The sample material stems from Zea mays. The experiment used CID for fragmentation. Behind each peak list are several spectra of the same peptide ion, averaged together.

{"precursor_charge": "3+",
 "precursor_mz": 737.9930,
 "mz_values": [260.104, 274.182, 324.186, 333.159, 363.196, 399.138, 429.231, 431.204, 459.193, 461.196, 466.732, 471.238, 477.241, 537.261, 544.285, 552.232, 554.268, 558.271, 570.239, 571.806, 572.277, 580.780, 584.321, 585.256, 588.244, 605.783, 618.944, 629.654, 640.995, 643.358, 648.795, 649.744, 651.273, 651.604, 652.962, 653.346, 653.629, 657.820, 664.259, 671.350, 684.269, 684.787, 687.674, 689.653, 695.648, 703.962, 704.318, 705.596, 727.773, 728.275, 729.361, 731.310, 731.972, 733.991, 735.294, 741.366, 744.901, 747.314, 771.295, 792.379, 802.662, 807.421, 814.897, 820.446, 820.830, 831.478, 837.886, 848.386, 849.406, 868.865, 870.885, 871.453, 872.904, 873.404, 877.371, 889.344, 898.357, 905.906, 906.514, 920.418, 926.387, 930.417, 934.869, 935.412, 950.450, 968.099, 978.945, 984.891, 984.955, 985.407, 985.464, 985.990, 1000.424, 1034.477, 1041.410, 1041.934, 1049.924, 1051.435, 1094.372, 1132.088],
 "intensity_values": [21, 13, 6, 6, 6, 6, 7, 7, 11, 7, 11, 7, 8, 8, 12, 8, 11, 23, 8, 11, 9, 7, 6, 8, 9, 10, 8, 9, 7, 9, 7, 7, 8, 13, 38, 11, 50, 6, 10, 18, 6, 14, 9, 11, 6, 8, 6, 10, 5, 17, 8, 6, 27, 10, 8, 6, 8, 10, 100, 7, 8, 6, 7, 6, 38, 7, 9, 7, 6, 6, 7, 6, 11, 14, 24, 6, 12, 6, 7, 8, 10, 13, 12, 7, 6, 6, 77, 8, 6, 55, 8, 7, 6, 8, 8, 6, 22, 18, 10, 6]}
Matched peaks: 274.182 (y2), 664.259 (y5), 735.294 (y6), 898.357 (y7), 684.269 (y11^2), 727.773 (y12^2), 771.295 (y13^2), 820.830 (y14^2), 877.371 (y15^2), 934.869 (y16^2), 985.407 (y17^2), 1049.924 (y18^2), 459.193 (b4), 572.277 (b5), 671.350 (b6), 868.865 (y15-NH3^2), 1041.410 (y18-NH3^2), 554.268 (b5-H2O), 653.346 (b6-H2O), 648.795 (b12-H2O^2), 431.204 (a4), 544.285 (a5), 643.358 (a6), 731.972 (prec-H2O^3), 399.138 (internal C[+57.0215]TH), 429.231 (internal TDLV)
Proposed sequence: IETDLVSSAC[+57.0215]THYAC[+57.0215]DDVR
ID confidence: high
Mods: carbamidomethylation on C10 and carbamidomethylation on C15; Intensity explained: 37%; Bonds covered: 12 of 18; Order not shown by the fragments: A9-H12, C15-D17, V18-R19